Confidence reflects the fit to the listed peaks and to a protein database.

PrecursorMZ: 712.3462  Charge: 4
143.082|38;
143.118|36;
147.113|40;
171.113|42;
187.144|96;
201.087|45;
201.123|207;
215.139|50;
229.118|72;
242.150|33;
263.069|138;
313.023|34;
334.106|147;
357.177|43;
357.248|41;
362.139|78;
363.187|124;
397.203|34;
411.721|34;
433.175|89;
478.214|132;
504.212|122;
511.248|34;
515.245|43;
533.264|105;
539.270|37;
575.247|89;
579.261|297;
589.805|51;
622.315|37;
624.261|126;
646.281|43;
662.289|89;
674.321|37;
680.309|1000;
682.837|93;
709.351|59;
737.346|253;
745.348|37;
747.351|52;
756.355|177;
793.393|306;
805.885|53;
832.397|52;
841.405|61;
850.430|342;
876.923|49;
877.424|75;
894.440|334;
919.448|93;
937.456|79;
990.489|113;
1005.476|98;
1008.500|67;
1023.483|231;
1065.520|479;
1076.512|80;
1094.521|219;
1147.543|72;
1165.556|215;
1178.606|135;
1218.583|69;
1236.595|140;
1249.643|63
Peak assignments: 680.31: y6, 1065.52: b10, 850.43: b7, 894.44: y8, 793.39: y7, 579.26: y5, 737.35: b6, 1023.48: y9, 1094.52: y10, 1165.56: y11, 201.12: a2, 756.36: b14++, 334.11: int(ADM(ox)), 1236.60: y12, 263.07: int(DM(ox)), 1178.61: b11, 478.21: y4, 624.26: b5, 363.19: y3, 990.49: b9-H2O, 533.26: b10++, 1005.48: y9-H2O, 187.14: int(TI-CO), 682.84: b13++, 919.45: b8-H2O, 433.18: int(ADM(ox)V), 1076.51: y10-H2O, 937.46: b8, 362.14: int(DM(ox)V), 877.42: b17++ 13C, 229.12: b2, 1147.54: y11-H2O, 1218.58: y12-H2O, 1008.50: b9, 1249.64: b12, 841.41: b16++, 709.35: a6, 805.89: b15++, 747.35: b14-H2O++, 832.40: b16-H2O++, 589.81: b11++, 215.14: int(TI), 876.92: b17++, 201.09: int(AE), 357.18: int(GLAD), 171.11: int(GL), 147.11: y1, 143.08: int(AA), 143.12: int(GL-CO), 397.20: y7++, 242.15: int(AGL)
Possible peptides:
1. DLEEHIISAGLADM(ox)VAAAETITTDSEK [99%]
Mods: oxidation on M14
Calculated mass: 2845.3539 Da
Precursor mass error: +0.6 ppm
Species: Homo sapiens
Neutral mass: 2845.356 Da
Order not shown by the fragments: D1-L2, E3-H5, S25-E26

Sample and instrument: The sample is from Homo sapiens. Enzyme used for proteolysis: trypsin. Fragmentation | HCD.